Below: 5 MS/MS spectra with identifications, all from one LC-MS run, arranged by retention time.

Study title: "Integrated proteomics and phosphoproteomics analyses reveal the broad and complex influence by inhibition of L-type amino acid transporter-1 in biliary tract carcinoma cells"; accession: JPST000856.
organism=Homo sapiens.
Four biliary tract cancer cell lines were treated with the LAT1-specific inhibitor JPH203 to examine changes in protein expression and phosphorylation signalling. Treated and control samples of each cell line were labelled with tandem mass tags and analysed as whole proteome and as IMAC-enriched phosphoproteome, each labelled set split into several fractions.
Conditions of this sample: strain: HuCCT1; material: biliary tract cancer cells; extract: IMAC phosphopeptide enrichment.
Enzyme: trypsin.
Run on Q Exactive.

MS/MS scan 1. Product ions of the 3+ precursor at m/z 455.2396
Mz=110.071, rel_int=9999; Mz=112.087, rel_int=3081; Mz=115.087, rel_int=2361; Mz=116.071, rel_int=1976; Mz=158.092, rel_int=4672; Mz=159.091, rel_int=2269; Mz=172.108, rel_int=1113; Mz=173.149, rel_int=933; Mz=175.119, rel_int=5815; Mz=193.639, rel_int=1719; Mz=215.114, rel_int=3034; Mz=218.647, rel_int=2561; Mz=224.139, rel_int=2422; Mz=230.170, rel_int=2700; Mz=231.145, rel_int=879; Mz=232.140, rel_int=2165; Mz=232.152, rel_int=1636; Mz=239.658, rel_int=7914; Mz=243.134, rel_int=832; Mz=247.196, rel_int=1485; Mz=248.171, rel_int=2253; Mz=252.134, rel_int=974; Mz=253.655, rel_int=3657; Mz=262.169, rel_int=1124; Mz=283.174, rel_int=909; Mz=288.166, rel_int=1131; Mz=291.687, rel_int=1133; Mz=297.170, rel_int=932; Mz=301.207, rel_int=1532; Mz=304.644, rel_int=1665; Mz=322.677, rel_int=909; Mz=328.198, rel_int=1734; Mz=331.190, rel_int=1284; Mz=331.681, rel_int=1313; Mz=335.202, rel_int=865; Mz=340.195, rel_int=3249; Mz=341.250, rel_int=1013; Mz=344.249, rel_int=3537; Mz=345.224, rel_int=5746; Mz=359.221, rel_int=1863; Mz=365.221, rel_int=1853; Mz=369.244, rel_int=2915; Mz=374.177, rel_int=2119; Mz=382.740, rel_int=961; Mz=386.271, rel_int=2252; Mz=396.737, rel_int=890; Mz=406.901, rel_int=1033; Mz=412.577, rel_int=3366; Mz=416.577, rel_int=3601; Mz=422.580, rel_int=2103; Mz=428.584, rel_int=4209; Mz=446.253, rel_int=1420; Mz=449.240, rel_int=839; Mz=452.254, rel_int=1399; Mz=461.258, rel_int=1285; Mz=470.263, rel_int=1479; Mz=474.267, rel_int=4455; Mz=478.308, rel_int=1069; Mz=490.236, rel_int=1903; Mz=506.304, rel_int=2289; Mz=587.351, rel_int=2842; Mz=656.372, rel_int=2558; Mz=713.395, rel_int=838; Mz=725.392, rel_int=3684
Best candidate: [TMT6plex]-RHSS[Phospho]LELGR
Reliability: 95%
Modifications: a TMT 6/10/11-plex tag on the N-terminus and phosphorylation on S4; Chemical formula: C51[13C]4H96N18[15N]O19P; Backbone bonds with an ion: 7 of 8; Protein: Protein Shroom3 (SHROOM3, Q8TF72)
Fragment ions:
* 110.071 = immonium H
* 112.087 = immonium R-NH3
* 158.092 = y1-NH3
* 175.119 = y1
* 193.639 = b1++
* 215.114 = y2-NH3
* 230.170 = cleaved tag
* 232.140 = y2
* 243.134 = LE internal
* 253.655 = b2-NH3++
* 262.169 = b2++
* 297.170 = b3-NH3++
* 328.198 = y3-NH3
* 340.195 = b4-H3PO4++
* 345.224 = y3
* 386.271 = b1
* 396.737 = b5-H3PO4++
* 422.580 = precursor-H3PO4+++
* 449.240 = precursor-H2O+++
* 461.258 = b6-H3PO4++
* 474.267 = y4
* 506.304 = b2-NH3
* 587.351 = y5
* 656.372 = y6-H3PO4

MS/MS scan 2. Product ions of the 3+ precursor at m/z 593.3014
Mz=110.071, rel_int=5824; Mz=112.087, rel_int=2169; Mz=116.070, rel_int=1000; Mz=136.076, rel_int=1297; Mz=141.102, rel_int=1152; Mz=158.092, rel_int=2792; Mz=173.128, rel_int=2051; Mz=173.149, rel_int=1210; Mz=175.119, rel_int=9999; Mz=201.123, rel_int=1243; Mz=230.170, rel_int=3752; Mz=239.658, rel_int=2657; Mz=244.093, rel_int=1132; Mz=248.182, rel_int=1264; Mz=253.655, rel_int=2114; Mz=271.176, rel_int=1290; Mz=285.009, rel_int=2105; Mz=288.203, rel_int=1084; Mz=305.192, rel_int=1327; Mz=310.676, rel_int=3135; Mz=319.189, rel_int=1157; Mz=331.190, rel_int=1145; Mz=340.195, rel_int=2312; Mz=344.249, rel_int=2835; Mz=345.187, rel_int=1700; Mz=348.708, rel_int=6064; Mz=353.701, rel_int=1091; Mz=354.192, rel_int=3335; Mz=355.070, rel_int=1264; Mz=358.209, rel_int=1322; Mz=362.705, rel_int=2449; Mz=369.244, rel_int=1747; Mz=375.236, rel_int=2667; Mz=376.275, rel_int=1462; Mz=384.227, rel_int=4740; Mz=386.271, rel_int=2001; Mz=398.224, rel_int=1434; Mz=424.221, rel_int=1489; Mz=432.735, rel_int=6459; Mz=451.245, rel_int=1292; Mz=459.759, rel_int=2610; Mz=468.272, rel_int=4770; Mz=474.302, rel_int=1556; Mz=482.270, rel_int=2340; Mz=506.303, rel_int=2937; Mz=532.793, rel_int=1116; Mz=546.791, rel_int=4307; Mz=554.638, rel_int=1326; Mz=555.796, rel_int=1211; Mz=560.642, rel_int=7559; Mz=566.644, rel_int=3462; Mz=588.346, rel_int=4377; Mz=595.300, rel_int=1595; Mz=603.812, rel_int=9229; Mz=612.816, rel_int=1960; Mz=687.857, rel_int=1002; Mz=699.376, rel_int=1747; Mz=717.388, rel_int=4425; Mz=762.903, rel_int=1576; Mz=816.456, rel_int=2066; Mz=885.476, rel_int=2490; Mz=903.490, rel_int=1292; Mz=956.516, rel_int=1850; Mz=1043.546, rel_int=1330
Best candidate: [TMT6plex]-RHNSAS[Phospho]VENVSLR
Reliability: 98%
Modifications: a TMT 6/10/11-plex tag on the N-terminus and phosphorylation on S6; Chemical formula: C67[13C]4H122N24[15N]O26P; Backbone bonds with an ion: 11 of 12; Protein: Insulin receptor substrate 2 (IRS2, Q9Y4H2)
Fragment ions:
* 110.071 = immonium H
* 112.087 = immonium R-NH3
* 158.092 = y1-NH3
* 173.128 = SL-CO internal
* 175.119 = y1
* 201.123 = SL internal
* 230.170 = cleaved tag
* 244.093 = EN internal
* 253.655 = b2-NH3++
* 271.176 = y2-NH3
* 288.203 = y2
* 310.676 = b3-NH3++
* 319.189 = b3++
* 353.701 = b4-H2O++
* 354.192 = b4-NH3++
* 358.209 = y3-NH3
* 362.705 = b4++
* 375.236 = y3
* 386.271 = b1
* 398.224 = b5++
* 432.735 = b6-H3PO4++
* 474.302 = y4
* 482.270 = b7-H3PO4++
* 506.303 = b2-NH3
* 546.791 = b8-H3PO4++
* 560.642 = precursor-H3PO4+++
* 588.346 = y5
* 603.812 = b9-H3PO4++
* 699.376 = y6-H2O
* 717.388 = y6
* 816.456 = y7
* 885.476 = y8-H3PO4
* 956.516 = y9-H3PO4
* 1043.546 = y10-H3PO4

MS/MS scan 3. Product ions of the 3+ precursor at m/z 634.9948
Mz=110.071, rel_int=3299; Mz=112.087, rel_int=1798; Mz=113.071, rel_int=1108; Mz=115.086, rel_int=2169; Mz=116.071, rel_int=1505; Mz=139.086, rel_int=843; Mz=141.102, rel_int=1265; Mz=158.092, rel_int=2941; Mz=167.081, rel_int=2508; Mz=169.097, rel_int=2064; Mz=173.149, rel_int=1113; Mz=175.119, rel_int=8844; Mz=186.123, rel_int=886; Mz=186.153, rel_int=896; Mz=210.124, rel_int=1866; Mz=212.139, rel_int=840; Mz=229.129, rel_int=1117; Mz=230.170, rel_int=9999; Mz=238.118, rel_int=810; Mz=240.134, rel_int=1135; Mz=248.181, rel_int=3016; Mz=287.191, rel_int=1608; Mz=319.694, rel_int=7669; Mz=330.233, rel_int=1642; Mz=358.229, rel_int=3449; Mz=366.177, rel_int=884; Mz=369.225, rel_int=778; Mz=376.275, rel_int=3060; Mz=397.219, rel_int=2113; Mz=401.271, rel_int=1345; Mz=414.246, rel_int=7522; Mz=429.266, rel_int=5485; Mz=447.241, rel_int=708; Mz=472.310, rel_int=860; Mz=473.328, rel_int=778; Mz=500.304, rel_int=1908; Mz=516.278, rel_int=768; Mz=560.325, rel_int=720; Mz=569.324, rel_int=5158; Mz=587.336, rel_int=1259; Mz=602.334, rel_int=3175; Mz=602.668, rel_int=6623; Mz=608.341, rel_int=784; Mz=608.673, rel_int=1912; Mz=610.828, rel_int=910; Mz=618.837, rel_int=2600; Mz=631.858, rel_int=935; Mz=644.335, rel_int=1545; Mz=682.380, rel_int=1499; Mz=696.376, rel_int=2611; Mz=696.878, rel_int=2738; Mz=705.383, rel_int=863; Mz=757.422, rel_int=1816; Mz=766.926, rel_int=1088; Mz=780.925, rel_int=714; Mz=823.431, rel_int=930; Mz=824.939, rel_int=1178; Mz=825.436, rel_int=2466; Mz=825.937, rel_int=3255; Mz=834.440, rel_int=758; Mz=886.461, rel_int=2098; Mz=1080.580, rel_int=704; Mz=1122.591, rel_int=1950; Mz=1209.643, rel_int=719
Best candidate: [TMT6plex]-GAAAS[Phospho]PPRELTEPAAR
Reliability: 99%
Modifications: a TMT 6/10/11-plex tag on the N-terminus and phosphorylation on S5; Chemical formula: C75[13C]4H133N23[15N]O28P; Backbone bonds with an ion: 10 of 15; Protein: Protein downstream neighbor of Son (DONSON, Q9NYP3)
Fragment ions:
* 112.087 = immonium R-NH3
* 141.102 = PA-CO internal
* 158.092 = y1-NH3
* 169.097 = PA internal
* 175.119 = y1
* 229.129 = y2-NH3
* 230.170 = cleaved tag
* 240.134 = PAA internal
* 287.191 = b1
* 330.233 = a2
* 358.229 = b2
* 397.219 = y4-NH3
* 401.271 = a3
* 414.246 = y4
* 429.266 = b3
* 472.310 = a4
* 500.304 = b4
* 569.324 = b5-H3PO4
* 602.334 = precursor-H3PO4+++
* 602.668 = precursor-H3PO4+++ isotope
* 618.837 = y11++
* 631.858 = b11-H3PO4++
* 644.335 = y6
* 696.376 = b12-H3PO4++
* 696.878 = b12-H3PO4++ isotope
* 757.422 = y7
* 886.461 = y8
* 1122.591 = y10-NH3

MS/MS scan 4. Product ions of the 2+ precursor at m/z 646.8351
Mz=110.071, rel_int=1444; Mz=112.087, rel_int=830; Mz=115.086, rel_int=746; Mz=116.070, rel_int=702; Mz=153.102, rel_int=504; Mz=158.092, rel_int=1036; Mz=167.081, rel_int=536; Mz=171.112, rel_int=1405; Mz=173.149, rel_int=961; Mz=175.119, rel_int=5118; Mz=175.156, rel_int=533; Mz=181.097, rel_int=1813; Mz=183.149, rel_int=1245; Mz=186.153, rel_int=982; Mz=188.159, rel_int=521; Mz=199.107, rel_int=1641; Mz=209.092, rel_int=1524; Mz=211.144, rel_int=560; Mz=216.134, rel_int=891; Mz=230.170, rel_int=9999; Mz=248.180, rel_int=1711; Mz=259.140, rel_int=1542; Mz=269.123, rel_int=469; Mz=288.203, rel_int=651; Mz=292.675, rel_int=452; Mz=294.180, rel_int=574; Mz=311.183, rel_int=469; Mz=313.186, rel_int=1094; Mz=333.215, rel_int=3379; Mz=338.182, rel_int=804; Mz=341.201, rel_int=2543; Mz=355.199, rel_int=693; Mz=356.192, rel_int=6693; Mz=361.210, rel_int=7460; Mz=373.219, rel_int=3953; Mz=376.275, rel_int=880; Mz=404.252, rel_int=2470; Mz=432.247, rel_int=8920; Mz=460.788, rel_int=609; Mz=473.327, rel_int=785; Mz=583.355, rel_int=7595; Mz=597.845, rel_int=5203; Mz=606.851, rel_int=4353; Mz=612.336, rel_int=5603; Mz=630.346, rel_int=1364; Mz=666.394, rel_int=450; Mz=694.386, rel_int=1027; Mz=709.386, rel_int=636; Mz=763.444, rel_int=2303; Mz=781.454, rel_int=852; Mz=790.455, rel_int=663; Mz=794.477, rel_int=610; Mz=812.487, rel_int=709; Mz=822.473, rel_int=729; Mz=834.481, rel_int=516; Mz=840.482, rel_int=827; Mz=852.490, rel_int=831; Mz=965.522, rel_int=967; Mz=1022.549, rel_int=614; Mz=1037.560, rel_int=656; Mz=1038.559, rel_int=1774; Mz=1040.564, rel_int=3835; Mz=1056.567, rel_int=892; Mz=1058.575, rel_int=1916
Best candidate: [TMT6plex]-MAPT[Phospho]PIPTR
Reliability: 99%
Modifications: a TMT 6/10/11-plex tag on the N-terminus and phosphorylation on T4; Chemical formula: C51[13C]4H95N13[15N]O17PS; Backbone bonds with an ion: 5 of 8; Protein: Drebrin (DBN1, Q16643)
Fragment ions:
* 112.087 = immonium R-NH3
* 158.092 = y1-NH3
* 171.112 = PT-CO internal
* 175.119 = y1
* 181.097 = PT-H2O internal
* 183.149 = PI-CO internal
* 199.107 = PT internal
* 211.144 = PI internal
* 230.170 = cleaved tag
* 259.140 = y2-NH3
* 333.215 = a1
* 356.192 = y3-NH3
* 361.210 = b1
* 373.219 = y3
* 404.252 = a2
* 432.247 = b2
* 583.355 = y5
* 597.845 = precursor-H3PO4++
* 612.336 = b4-H3PO4
* 666.394 = y6-H3PO4
* 709.386 = b5-H3PO4
* 763.444 = y7-H3PO4
* 822.473 = b6-H3PO4
* 834.481 = y8-H3PO4

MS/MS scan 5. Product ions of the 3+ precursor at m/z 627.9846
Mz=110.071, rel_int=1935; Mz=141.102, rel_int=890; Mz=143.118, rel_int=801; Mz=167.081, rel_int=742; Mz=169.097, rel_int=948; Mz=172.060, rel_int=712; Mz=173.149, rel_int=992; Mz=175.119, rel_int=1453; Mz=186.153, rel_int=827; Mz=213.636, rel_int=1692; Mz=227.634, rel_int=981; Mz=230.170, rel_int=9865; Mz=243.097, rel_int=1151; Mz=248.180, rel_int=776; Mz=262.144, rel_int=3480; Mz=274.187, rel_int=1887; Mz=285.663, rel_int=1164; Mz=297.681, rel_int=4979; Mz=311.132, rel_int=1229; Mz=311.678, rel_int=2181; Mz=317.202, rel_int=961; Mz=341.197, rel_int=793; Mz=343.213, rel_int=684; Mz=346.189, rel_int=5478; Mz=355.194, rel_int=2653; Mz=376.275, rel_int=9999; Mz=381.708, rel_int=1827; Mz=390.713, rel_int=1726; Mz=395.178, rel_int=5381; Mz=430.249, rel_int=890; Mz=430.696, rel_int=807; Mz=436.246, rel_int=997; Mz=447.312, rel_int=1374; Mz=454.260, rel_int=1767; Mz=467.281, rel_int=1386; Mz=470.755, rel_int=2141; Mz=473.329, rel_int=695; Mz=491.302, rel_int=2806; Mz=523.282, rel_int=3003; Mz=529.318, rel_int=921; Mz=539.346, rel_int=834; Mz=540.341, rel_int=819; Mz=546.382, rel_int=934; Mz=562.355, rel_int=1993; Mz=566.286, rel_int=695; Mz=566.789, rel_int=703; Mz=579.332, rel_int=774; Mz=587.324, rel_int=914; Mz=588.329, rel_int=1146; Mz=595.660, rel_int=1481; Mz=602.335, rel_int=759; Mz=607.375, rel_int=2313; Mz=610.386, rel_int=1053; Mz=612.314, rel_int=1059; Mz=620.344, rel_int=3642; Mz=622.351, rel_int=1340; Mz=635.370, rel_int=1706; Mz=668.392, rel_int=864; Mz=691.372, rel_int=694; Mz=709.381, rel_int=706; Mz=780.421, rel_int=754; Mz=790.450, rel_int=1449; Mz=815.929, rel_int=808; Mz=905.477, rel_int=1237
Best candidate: [TMT6plex]-SHS[Phospho]VSAVDGLEDK[TMT6plex]
Reliability: 99%
Modifications: a TMT 6/10/11-plex tag on the N-terminus, phosphorylation on S3 and a TMT 6/10/11-plex tag on K13; Chemical formula: C71[13C]8H131N18[15N]2O30P; Backbone bonds with an ion: 8 of 12; Protein: Treslin (TICRR, Q7Z2Z1)
Fragment ions:
* 110.071 = immonium H
* 227.634 = b2++
* 230.170 = cleaved tag
* 262.144 = b3-H3PO4++
* 311.132 = b3++
* 311.678 = b4-H3PO4++
* 317.202 = b1
* 355.194 = b5-H3PO4++
* 376.275 = y1
* 390.713 = b6-H3PO4++
* 395.178 = b5-H2O++
* 430.696 = b6-H2O++
* 436.246 = b2-H2O
* 454.260 = b2
* 491.302 = y2
* 523.282 = b3-H3PO4
* 602.335 = y3-H2O
* 620.344 = y3
* 622.351 = b4-H3PO4
* 709.381 = b5-H3PO4
* 780.421 = b6-H3PO4
* 790.450 = y5
* 905.477 = y6